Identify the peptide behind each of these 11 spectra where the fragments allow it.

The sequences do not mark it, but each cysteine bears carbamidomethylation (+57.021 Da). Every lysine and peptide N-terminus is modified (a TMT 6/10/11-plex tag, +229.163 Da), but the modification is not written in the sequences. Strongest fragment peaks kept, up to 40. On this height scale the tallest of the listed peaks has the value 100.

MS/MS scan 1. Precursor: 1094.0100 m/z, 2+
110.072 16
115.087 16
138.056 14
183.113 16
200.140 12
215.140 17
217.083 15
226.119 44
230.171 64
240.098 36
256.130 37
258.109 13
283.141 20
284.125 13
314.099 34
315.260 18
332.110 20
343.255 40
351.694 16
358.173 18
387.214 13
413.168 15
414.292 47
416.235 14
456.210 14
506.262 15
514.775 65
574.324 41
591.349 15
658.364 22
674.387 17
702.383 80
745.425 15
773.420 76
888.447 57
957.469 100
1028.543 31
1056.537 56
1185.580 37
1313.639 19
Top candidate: LACQADS(+79.97)VEQVDDTILT
ID confidence: 99%
Precursor error: +1.7 ppm
Bonds covered: 6 of 16
From protein: Stalled ribosome sensor GCN1 (Gcn1, E9PVA8)
Marked peaks: b1 343.255, b2 414.292, b3 574.324, b4 702.383, b5 773.420, b6 888.447, y2-H2O 215.140, b7-H3PO4 957.469, b8-H3PO4 1056.537, b9-H3PO4 1185.580, b10-H3PO4 1313.639, a1 315.260, a4 674.387, a5 745.425, int. DT 217.083, int. EQ-H2O 240.098, int. EQ 258.109, int. DDT-H2O 314.099, int. DDT 332.110, cleaved tag 230.171

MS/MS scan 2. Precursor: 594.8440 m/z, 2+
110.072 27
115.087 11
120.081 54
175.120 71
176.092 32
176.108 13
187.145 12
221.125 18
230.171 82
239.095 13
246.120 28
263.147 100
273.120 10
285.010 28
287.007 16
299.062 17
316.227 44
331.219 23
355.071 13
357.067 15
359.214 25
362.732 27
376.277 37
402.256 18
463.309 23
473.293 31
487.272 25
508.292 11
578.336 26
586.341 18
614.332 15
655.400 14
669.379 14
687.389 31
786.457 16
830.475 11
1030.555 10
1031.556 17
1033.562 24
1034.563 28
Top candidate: EQVTVIN(+0.98)R
ID confidence: 99%
Precursor error: +1.8 ppm
Bonds covered: 6 of 7
From protein: Interleukin-6 receptor subunit beta (Il6st, Q00560)
Marked peaks: y1 175.120, y7 830.475, b1 359.214, b2 487.272, b3 586.341, b4 687.389, b5 786.457, y2-NH3 273.120, b4-H2O 669.379, a1 331.219, cleaved tag 230.171

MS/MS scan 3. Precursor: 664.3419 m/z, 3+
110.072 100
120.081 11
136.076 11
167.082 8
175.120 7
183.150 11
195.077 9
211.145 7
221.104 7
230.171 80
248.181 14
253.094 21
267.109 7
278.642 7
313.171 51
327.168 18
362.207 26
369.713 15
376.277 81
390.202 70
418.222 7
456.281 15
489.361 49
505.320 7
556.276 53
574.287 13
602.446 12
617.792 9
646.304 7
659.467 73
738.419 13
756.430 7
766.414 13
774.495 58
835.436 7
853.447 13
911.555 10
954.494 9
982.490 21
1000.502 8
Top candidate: CPS(+79.97)PISEHN(+0.98)GLIK
ID confidence: 98%
Precursor error: +1.9 ppm
Bonds covered: 7 of 12
From protein: Fibronectin type-III domain-containing protein 3A (Fndc3a, Q8BX90)
Marked peaks: y1 376.277, y2 489.361, y3 602.446, y4 659.467, y5 774.495, y6 911.555, y6 2+ 456.281, b1 390.202, b3-H3PO4 556.276, b5-H3PO4 766.414, b6-H3PO4 853.447, b7-H3PO4 982.490, b9-H3PO4 2+ 617.792, b10-H3PO4 2+ 646.304, a1 362.207, int. PI-CO 183.150, int. PI 211.145, int. HN(+0.98) 253.094, int. EH 267.109, immonium H 110.072, cleaved tag 230.171

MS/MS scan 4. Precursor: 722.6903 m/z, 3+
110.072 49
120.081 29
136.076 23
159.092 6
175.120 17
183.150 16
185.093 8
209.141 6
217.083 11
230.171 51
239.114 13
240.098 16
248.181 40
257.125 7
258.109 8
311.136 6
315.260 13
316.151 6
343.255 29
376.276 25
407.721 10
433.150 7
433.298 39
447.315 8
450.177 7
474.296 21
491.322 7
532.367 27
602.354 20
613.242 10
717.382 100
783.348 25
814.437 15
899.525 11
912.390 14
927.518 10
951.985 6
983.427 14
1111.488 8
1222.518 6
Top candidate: IMQDPIQQAEGLYCN(+0.98)R
ID confidence: 99%
Precursor error: +2.0 ppm
Bonds covered: 13 of 15
From protein: Calcitonin gene-related peptide type 1 receptor (Calcrl, Q9R1W5)
Marked peaks: y1 175.120, y3 450.177, y4 613.242, y6 783.348, y7 912.390, y8 983.427, y9 1111.488, b1 343.255, b2 474.296, b3 602.354, b4 717.382, b5 814.437, b6 927.518, y3-NH3 433.150, y10-NH3 1222.518, a1 315.260, a6 899.525, int. AEG-H2O 240.098, int. QQ 257.125, int. AEG 258.109, immonium Y 136.076, cleaved tag 230.171

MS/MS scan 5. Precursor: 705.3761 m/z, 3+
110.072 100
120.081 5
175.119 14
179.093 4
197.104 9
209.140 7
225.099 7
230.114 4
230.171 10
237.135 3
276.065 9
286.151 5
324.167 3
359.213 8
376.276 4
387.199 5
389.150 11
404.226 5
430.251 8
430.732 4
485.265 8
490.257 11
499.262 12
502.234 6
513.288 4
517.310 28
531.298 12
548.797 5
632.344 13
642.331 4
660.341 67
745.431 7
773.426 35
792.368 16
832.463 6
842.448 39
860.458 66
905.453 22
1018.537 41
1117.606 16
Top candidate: EATEISHVLLCN(+0.98)ITQR
ID confidence: 99%
Precursor error: +1.1 ppm
Bonds covered: 13 of 15
From protein: Collectrin (Cltrn, Q9ESG4)
Marked peaks: y1 175.119, y3 404.226, y4 517.310, y6 792.368, y7 905.453, y8 1018.537, y9 1117.606, b1 359.213, b2 430.251, b3 531.298, b4 660.341, b5 773.426, b6 860.458, b7 2+ 499.262, b8 2+ 548.797, y2-NH3 286.151, y3-NH3 387.199, b3-H2O 513.288, b4-H2O 642.331, b6-H2O 842.448, b7-H2O 2+ 490.257, a4 632.344, a5 745.431, a6 832.463, int. SH-CO 197.104, int. HV-CO 209.140, int. SH 225.099, int. TQ 230.114, int. HV 237.135, int. CN(+0.98) 276.065, int. SHV 324.167, int. LCN(+0.98) 389.150, int. LLCN(+0.98) 502.234, immonium H 110.072, cleaved tag 230.171

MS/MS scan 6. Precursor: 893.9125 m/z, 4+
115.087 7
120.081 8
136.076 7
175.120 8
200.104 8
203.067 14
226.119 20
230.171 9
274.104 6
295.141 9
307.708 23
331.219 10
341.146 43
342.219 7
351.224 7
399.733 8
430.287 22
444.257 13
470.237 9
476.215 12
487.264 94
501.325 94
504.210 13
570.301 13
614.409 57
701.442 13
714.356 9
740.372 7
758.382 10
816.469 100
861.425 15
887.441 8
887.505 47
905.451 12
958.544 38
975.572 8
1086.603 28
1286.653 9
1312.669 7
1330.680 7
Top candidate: TVAISDAAQLPQDYCTT(+79.97)PGGTLFSTT(+79.97)PGGTR
ID confidence: 65%
Other possibilities: TVAISDAAQLPQDYCT(+79.97)TPGGTLFSTT(+79.97)PGGTR (15%); TVAISDAAQLPQDY(+79.97)CTTPGGTLFSTT(+79.97)PGGTR (10%)
Positional isomers that this scan does not fully resolve.
From protein: Eukaryotic translation initiation factor 4E-binding protein 2 (Eif4ebp2, P70445)
Marked peaks, taking the likeliest candidate: y1 175.120, y5 487.264, b1 331.219, b2 430.287, b3 501.325, b4 614.409, b5 701.442, b6 816.469, b7 887.505, b8 958.544, b9 1086.603, y5-NH3 470.237, y6-H3PO4 570.301, y8-H3PO4 758.382, y9-H3PO4 905.451, y14-H3PO4 1330.680, int. AQ 200.104, int. SD 203.067, int. PQ 226.119, int. SDA 274.104, int. PQD 341.146, int. PQDY 504.210, immonium F 120.081, immonium Y 136.076, cleaved tag 230.171

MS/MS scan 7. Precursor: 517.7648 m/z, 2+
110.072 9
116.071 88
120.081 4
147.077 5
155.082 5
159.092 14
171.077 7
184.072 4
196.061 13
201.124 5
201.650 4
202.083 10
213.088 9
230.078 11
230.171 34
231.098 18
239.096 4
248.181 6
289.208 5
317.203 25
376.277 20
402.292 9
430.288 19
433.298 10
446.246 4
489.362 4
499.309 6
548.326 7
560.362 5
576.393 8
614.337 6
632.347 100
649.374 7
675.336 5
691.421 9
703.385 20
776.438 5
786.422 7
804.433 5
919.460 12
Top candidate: SISN(+0.98)ATDP
ID confidence: 99%
Precursor error: +1.9 ppm
Bonds covered: 6 of 7
From protein: Metalloproteinase inhibitor 3 (Timp3, P39876)
Marked peaks: y1 116.071, y2 231.098, b1 317.203, b2 430.288, b4 632.347, b5 703.385, b6 804.433, b7 919.460, y2-H2O 213.088, b3-H2O 499.309, b4-H2O 614.337, b6-H2O 786.422, a1 289.208, a2 402.292, a6 776.438, int. IS 201.124, cleaved tag 230.171

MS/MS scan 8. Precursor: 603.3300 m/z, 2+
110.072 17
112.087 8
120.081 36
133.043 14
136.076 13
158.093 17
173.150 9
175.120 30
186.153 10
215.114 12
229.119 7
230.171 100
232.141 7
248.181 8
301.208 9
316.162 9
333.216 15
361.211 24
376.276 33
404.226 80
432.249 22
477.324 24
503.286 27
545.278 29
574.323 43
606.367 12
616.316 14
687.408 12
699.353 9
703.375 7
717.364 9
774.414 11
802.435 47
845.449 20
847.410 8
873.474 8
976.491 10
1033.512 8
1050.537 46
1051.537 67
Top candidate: MAAALN(+0.98)ATGR
ID confidence: 99%
Precursor error: +1.5 ppm
Bonds covered: 9 of 9
From protein: Alpha-N-acetylgalactosaminidase (Naga, Q9QWR8)
Marked peaks: y1 175.120, y2 232.141, y4 404.226, y7 703.375, y8 774.414, y9 845.449, b1 361.211, b2 432.249, b3 503.286, b4 574.323, b5 687.408, b6 802.435, b7 873.474, y1-NH3 158.093, y2-NH3 215.114, y3-NH3 316.162, a1 333.216, int. LN(+0.98) 229.119, immonium R-NH3 112.087, cleaved tag 230.171

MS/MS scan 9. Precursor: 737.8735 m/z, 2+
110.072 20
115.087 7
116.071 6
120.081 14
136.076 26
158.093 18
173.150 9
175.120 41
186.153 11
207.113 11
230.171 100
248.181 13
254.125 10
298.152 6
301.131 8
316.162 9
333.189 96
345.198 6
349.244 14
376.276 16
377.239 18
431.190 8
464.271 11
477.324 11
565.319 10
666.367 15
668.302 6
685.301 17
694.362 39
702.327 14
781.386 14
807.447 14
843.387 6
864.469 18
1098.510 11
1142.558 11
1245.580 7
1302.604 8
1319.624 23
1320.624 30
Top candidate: FSTELGYN(+0.98)GTR
ID confidence: 99%
Precursor error: +1.5 ppm
Bonds covered: 8 of 10
From protein: Proton-coupled folate transporter (Slc46a1, Q6PEM8)
Marked peaks: y1 175.120, y3 333.189, y6 668.302, y7 781.386, y10 1098.510, b1 377.239, b2 464.271, b3 565.319, b4 694.362, b5 807.447, b6 864.469, b8 1142.558, y1-NH3 158.093, y3-NH3 316.162, y4-NH3 431.190, a1 349.244, a4 666.367, immonium F 120.081, immonium Y 136.076, cleaved tag 230.171

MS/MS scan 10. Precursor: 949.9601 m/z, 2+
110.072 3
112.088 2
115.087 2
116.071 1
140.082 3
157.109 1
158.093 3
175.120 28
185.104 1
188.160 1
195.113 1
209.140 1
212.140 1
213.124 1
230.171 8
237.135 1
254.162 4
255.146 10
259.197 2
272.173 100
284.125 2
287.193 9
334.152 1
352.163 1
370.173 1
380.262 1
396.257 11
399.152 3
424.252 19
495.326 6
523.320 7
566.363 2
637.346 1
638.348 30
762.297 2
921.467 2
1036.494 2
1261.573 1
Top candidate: GHVDPAN(+0.98)DTFDIDPR
ID confidence: 99%
Precursor error: +2.5 ppm
Bonds covered: 8 of 14
From protein: Mucolipin-1 (Mcoln1, Q99J21)
Marked peaks: y1 175.120, y2 272.173, y11 1261.573, b1 287.193, b2 424.252, b3 523.320, b4 638.348, b7 921.467, b8 1036.494, y1-H2O 157.109, y1-NH3 158.093, y2-H2O 254.162, y2-NH3 255.146, y3-NH3 370.173, a1 259.197, a2 396.257, a3 495.326, int. HV-CO 209.140, int. HV 237.135, int. DPA 284.125, int. HVD 352.163, int. DPAN(+0.98) 399.152, immonium H 110.072, immonium R-NH3 112.088, cleaved tag 230.171

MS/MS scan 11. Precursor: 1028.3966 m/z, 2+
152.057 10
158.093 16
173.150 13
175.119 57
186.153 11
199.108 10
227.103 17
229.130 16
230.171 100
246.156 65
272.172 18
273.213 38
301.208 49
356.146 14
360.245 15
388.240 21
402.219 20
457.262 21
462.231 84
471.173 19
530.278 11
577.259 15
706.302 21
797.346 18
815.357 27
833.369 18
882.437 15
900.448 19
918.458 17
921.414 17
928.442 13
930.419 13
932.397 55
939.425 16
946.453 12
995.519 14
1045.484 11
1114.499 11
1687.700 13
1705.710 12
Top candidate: ASS(+79.97)CES(+79.97)IPEEDSEAR
ID confidence: 98%
Precursor error: +2.1 ppm
Bonds covered: 9 of 14
From protein: A-kinase anchor protein SPHKAP (Sphkap, Q6NSW3)
Marked peaks: y1 175.119, y2 246.156, y4 462.231, y5 577.259, y6 706.302, y8 932.397, y9 1045.484, b1 301.208, b2 388.240, y1-NH3 158.093, y2-NH3 229.130, y10-H3PO4 1114.499, b3-H3PO4 457.262, a1 273.213, a2 360.245, int. PE-CO 199.108, int. PE 227.103, int. PEE 356.146, int. PEED 471.173, cleaved tag 230.171

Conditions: Taxonomy: Mus musculus.